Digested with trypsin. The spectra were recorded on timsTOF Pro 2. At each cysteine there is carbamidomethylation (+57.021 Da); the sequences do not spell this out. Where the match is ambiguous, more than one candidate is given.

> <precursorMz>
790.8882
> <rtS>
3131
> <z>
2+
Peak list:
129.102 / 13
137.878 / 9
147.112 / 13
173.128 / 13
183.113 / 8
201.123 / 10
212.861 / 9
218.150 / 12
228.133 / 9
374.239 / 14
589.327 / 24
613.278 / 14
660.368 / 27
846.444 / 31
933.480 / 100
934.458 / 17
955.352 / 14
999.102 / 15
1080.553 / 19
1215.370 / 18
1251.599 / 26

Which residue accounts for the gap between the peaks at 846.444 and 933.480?
Gap of 87.036 observed, consistent with residue mass 87.032 for serine (S).

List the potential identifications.
LSEGNFSWASQGVAK, probability 98%

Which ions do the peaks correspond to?
y1-H2O at 129.102, y1 at 147.112, a2 at 173.128, b2-H2O at 183.113, b2 at 201.123, y2 at 218.150, internal GVA at 228.133, y4 at 374.239, y6 at 589.327, y7 at 660.368, y8 at 846.444, y9 at 933.480, y10 at 1080.553, y12 at 1251.599

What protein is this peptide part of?
40S ribosomal protein S8 (GSPATT00008133001, A0CLB8), residues 62 to 76.

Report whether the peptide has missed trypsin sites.
Missed cleavages: none.

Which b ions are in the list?
b2.

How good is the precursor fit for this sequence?
theoretical_mz=790.8888; error=-0.8 ppm.